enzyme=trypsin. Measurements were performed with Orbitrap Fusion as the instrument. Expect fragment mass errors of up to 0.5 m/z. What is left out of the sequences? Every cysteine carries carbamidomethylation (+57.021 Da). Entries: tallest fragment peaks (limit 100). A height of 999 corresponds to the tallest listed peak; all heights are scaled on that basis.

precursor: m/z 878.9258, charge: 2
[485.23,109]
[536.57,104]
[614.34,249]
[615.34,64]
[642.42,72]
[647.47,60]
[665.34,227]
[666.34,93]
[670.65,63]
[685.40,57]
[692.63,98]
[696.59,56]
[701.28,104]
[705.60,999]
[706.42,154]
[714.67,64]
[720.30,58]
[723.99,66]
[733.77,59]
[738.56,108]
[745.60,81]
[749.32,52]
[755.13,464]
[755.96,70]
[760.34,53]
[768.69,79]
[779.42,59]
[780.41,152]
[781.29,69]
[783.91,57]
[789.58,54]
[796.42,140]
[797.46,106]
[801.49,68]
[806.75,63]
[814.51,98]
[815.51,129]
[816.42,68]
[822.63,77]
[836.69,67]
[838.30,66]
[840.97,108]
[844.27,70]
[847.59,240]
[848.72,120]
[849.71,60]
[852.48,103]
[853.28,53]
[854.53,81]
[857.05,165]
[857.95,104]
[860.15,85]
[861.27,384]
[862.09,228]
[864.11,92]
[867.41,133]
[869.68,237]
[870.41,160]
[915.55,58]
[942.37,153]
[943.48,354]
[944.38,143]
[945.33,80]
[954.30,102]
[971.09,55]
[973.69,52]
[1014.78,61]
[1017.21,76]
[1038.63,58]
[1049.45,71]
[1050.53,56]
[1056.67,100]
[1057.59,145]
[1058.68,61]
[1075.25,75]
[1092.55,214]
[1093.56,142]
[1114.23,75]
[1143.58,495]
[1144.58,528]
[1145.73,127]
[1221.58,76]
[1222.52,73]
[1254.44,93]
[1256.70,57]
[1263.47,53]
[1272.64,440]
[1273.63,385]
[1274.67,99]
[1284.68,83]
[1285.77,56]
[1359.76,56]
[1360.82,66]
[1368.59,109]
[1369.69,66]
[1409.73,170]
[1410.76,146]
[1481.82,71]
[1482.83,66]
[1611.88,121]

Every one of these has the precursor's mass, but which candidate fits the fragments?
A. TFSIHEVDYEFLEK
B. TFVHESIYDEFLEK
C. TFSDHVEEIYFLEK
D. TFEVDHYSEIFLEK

Answer: B (TFVHESIYDEFLEK).

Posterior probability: 0.99
Ion assignments: 665.34 (y5); 780.41 (y6); 943.48 (y7); 1056.67 (y8); 1143.58 (y9); 1272.64 (y10); 1409.73 (y11); 705.60 (y11^2+); 755.13 (y12^2+); 485.23 (b4); 614.34 (b5); 701.28 (b6); 814.51 (b7); 1092.55 (b9); 1221.58 (b10); 1368.59 (b11); 1481.82 (b12); 647.47 (y5-H2O); 1038.63 (y8-H2O); 796.42 (b7-H2O); 615.34 (b5 isotope); 666.34 (y5 isotope); 781.29 (y6 isotope); 944.38 (y7 isotope); 1093.56 (b9 isotope); 1222.52 (b10 isotope); 1273.63 (y10 isotope); 1369.69 (b11 isotope); 1410.76 (y11 isotope); 1482.83 (b12 isotope)